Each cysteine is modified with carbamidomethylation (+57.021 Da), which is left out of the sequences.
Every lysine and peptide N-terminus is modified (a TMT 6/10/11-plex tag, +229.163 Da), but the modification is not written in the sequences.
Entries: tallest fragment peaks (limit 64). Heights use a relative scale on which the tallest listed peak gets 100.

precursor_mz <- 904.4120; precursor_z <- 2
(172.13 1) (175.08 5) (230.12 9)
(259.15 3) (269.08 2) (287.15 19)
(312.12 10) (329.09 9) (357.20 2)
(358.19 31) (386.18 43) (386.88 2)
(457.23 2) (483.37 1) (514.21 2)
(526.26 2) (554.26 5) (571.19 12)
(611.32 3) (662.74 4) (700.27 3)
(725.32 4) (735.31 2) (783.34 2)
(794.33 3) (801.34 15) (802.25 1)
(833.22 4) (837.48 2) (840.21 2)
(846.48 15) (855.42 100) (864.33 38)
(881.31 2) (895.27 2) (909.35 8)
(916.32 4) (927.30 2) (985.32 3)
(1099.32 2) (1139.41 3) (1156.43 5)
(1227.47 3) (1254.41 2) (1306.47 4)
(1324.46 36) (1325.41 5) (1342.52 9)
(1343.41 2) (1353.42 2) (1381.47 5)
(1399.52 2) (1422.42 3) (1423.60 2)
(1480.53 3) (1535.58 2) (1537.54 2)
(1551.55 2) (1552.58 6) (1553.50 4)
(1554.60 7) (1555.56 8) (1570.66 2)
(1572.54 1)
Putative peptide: GVPAGNS[Phospho]DTEGGQPGR - 0.95 / GVPAGNSDT[Phospho]EGGQPGR - 0.05
Same sequence; the site is what is uncertain.
Formula: C67[13C]4H116N22[15N]O30P; Calculated mass: 1806.8101 Da; Intensity explained: 78%; Bond coverage: 13 of 15; Protein match: Apoptotic chromatin condensation inducer in the nucleus (ACIN1, Q9UKV3); Organism: Homo sapiens; Neutral mass: 1806.809 Da; Order taken from the database: P3-A4, P14-G15
Matched peaks, taking the likeliest candidate: 175.08 -> y1 | 259.15 -> a1 | 287.15 -> b1 | 312.12 -> y3-NH3 | 329.09 -> y3 | 358.19 -> a2 | 386.18 -> b2 | 457.23 -> y4 | 514.21 -> y5 | 554.26 -> b4 | 571.19 -> y6 | 611.32 -> b5 | 662.74 -> y14-H3PO4^2 | 700.27 -> y7 | 725.32 -> b6 | 794.33 -> b7-H3PO4 | 801.34 -> y8 | 802.25 -> y8 isotope | 855.42 -> precursor-H3PO4^2 | 864.33 -> a7 | 895.27 -> precursor-H2O^2 | 909.35 -> b8-H3PO4 | 916.32 -> y9 | 985.32 -> y10-H3PO4 | 1099.32 -> y11-H3PO4 | 1139.41 -> b10-H3PO4 | 1156.43 -> y12-H3PO4 | 1227.47 -> y13-H3PO4 | 1324.46 -> y14-H3PO4 | 1381.47 -> b13-H3PO4 | 1422.42 -> y14 | 1423.60 -> y15-H3PO4 | 1535.58 -> b15-H3PO4

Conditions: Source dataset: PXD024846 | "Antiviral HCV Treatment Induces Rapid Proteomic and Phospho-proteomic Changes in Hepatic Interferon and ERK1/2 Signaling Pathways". The sample was prepared from Homo sapiens. Sample details: material: liver biopsy; clinical group: chronic hepatitis C virus infection; treatment: before and after direct-acting antiviral therapy mixed in TMT plex. Spectrometer: Orbitrap Fusion. Fragment m/z values are accurate only to about 0.5.